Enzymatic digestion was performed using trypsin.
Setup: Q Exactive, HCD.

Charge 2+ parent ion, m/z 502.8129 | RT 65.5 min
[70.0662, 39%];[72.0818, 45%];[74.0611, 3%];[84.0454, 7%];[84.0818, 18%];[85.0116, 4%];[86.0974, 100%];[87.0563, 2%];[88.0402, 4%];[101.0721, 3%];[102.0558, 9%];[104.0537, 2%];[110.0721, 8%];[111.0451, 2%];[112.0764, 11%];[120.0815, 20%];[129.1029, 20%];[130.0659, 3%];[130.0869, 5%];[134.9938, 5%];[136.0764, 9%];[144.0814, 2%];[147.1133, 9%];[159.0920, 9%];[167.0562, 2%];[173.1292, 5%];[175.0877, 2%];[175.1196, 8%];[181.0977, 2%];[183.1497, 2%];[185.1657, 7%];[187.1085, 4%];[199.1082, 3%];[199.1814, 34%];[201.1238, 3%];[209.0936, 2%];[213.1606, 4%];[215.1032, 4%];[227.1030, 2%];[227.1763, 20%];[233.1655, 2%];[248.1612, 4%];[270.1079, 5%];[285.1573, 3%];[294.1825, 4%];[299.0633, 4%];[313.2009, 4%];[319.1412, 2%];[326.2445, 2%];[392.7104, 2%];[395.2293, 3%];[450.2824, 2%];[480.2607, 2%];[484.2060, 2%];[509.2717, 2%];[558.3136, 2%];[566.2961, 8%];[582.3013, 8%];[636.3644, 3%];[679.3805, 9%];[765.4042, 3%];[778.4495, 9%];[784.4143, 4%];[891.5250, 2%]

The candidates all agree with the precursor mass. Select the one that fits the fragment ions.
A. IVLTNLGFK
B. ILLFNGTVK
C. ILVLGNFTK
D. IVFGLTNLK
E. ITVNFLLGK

Candidate C.

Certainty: 99%
Annotation: 147.1133 = y1 | 248.1612 = y2 | 395.2293 = y3 | 509.2717 = y4 | 566.2961 = y5 | 679.3805 = y6 | 778.4495 = y7 | 891.5250 = y8 | 227.1763 = b2 | 326.2445 = b3 | 129.1029 = y1-H2O | 130.0869 = y1-NH3 | 199.1814 = a2 | 185.1657 = int. LV-CO | 213.1606 = int. LV | 285.1573 = int. LGN | 319.1412 = int. GNF | 72.0818 = imm(V) | 74.0611 = imm(T) | 84.0818 = imm(K-NH3) | 86.0974 = imm(L/I) | 87.0563 = imm(N) | 120.0815 = imm(F)